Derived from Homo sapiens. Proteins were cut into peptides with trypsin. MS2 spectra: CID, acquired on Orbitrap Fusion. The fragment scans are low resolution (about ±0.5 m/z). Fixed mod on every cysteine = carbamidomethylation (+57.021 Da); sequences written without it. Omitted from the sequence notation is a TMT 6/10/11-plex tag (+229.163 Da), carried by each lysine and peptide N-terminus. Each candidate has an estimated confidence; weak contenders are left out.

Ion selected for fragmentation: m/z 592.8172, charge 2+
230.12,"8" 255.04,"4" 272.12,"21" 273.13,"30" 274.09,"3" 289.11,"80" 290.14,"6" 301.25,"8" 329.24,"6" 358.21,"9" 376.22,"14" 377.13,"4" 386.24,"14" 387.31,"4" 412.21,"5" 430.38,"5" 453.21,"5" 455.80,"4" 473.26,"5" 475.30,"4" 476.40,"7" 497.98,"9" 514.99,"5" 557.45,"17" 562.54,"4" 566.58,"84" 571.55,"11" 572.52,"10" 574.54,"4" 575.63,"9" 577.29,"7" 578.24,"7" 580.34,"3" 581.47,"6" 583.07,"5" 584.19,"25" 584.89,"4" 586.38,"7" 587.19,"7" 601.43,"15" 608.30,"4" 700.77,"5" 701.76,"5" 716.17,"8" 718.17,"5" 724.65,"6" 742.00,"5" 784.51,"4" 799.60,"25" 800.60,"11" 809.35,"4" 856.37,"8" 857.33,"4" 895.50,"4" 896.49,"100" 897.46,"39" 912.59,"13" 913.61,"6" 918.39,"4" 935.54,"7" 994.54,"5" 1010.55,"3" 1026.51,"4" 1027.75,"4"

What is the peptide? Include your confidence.
1. VFTFGDNR (high)

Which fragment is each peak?
896.49: b(6)+; 289.11: y(2)+; 897.46: b(6)+ iso1; 272.12: y(2)-NH3+; 386.24: y(3)-H2O+; 856.37: y(7)+; 301.25: a(1)+; 476.40: b(2)+; 577.29: b(3)+; 329.24: b(1)+; 608.30: y(5)+; 387.31: y(3)-H2O+ iso1; 857.33: y(7)+ iso1; 1010.55: b(7)+

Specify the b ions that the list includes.
b1, b2, b3, b6 and b7.

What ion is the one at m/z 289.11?
The ion at m/z 289.11 is y(2)+, corresponding to the last 2 residues (NR), charge 1+.

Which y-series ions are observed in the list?
y2, y5 and y7.

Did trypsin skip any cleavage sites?
The peptide contains none.